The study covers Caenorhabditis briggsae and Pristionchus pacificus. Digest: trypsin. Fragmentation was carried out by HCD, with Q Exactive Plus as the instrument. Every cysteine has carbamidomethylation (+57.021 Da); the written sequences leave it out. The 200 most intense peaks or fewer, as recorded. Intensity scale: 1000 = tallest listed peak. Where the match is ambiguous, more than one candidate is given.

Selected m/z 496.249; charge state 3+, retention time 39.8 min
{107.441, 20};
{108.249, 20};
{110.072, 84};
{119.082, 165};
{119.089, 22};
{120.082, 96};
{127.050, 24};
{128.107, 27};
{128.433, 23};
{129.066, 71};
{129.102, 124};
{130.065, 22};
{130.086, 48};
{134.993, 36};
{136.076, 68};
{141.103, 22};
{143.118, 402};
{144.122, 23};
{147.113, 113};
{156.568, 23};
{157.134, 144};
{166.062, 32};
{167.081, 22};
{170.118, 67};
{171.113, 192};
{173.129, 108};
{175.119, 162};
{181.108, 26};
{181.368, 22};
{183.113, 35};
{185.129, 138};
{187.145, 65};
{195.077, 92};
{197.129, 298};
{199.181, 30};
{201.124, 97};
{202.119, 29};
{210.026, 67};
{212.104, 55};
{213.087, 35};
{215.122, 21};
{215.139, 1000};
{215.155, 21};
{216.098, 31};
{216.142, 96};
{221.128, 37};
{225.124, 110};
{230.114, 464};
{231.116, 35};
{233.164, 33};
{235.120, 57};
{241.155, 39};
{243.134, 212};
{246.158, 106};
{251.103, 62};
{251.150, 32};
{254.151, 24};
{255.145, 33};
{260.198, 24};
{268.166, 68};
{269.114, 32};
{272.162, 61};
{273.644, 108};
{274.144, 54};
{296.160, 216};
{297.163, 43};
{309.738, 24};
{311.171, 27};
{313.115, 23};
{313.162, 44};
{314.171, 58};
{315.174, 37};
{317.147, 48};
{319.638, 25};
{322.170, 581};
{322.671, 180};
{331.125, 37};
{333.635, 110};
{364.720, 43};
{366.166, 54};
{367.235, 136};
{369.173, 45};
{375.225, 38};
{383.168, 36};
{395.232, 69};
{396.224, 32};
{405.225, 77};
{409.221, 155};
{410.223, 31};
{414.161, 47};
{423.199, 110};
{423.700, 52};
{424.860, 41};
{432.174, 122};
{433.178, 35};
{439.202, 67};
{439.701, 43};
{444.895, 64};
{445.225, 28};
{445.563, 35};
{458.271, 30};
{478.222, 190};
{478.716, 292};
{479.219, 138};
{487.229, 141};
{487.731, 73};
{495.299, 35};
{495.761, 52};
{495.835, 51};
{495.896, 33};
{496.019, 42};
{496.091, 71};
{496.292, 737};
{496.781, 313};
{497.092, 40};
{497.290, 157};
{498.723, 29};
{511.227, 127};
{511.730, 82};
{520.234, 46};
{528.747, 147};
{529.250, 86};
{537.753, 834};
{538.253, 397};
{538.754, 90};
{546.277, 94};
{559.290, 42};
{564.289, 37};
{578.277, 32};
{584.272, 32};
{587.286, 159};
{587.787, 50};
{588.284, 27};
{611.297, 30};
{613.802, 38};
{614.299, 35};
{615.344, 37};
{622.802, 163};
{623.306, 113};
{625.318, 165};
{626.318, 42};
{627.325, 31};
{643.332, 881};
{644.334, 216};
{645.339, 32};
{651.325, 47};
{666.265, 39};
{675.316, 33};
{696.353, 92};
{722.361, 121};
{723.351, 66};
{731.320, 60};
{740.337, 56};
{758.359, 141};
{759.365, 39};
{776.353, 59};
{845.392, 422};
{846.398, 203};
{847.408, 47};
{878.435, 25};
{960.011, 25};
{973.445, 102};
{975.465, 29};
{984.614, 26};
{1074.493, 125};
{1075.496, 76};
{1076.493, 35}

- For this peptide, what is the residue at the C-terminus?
  Residue: arginine (R).

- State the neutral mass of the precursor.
  1485.725 Da, calculated as (m/z − 1.00728) × 3.

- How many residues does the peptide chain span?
  Residues: 13.

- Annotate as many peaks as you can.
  {"175.119": "y1", "246.158": "y2", "409.221": "y3", "546.277": "y4", "273.644": "y4++", "643.332": "y5", "322.170": "y5++", "758.359": "y6", "845.392": "y7", "423.199": "y7++", "973.445": "y8", "487.229": "y8++", "1074.493": "y9", "537.753": "y9++", "587.286": "y10++", "622.802": "y11++", "243.134": "b2", "314.171": "b3", "478.222": "y8-H2O++", "478.716": "y8-NH3++", "528.747": "y9-H2O++", "578.277": "y10-H2O++", "613.802": "y11-H2O++", "225.124": "b2-H2O", "296.160": "b3-H2O", "395.232": "b4-H2O", "625.318": "b6-NH3", "215.139": "a2", "143.118": "internal AV-CO", "157.134": "internal IA-CO", "171.113": "internal AV", "173.129": "internal VT-CO", "183.113": "internal VT-H2O", "185.129": "internal IA", "201.124": "internal VT", "202.119": "internal TQ-CO", "212.104": "internal TQ-H2O", "213.087": "internal DP", "216.098": "internal QS", "230.114": "internal TQ", "235.120": "internal PH", "254.151": "internal AVT-H2O", "272.162": "internal AVT", "313.115": "internal QSD-H2O", "317.147": "internal TQS", "331.125": "internal QSD", "432.174": "internal TQSD", "110.072": "immonium H", "136.076": "immonium Y", "144.122": "internal AV-CO M+1", "216.142": "a2 M+1", "231.116": "internal TQ M+1", "274.144": "y4++ M+1", "297.163": "b3-H2O M+1", "322.671": "y5++ M+1", "410.223": "y3 M+1", "423.700": "y7++ M+1", "433.178": "internal TQSD M+1", "479.219": "y8-NH3++ M+1", "487.731": "y8++ M+1", "529.250": "y9-H2O++ M+1", "538.253": "y9++ M+1", "538.754": "y9++ M+2", "587.787": "y10++ M+1", "588.284": "y10++ M+2", "614.299": "y11-H2O++ M+1", "623.306": "y11++ M+1", "626.318": "b6-NH3 M+1", "627.325": "b6-NH3 M+2", "644.334": "y5 M+1", "645.339": "y5 M+2", "759.365": "y6 M+1", "846.398": "y7 M+1", "847.408": "y7 M+2", "1075.496": "y9 M+1", "1076.493": "y9 M+2"}

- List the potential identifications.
  * EIAVTQSDPHYAR 99%
Likely also present: HFHDEVASFQNR/3 at m/z 496.23, with y4 564.289, y5 651.325, b5 666.265, y6 722.361